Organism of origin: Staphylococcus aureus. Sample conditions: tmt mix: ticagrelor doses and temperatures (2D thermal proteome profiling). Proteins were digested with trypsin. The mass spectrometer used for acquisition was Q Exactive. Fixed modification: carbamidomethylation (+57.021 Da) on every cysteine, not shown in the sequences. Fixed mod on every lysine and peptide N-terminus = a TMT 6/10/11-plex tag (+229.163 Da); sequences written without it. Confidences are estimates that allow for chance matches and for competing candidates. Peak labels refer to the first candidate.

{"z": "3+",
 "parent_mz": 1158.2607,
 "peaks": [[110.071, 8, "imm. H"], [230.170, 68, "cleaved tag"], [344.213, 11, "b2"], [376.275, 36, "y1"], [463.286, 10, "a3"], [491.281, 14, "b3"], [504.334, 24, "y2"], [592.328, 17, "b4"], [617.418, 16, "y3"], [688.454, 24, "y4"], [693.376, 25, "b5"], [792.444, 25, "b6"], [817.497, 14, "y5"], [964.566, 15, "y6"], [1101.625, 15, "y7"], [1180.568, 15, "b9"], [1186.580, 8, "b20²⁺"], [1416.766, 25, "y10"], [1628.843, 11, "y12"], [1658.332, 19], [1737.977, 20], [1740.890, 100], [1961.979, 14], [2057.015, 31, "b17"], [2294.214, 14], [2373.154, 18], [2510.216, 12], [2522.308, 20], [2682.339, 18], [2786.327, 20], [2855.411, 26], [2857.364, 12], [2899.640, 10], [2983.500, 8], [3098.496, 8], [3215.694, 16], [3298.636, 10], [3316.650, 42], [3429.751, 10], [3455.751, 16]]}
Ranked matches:
- GGFTTVCPMPNTRPVPDSVEHFEALQK: 99%
Modifications: only the fixed ones
Intensity explained: 50%
Backbone bonds with an ion: 15 of 26
Protein: Dihydroorotase (pyrC, P65905)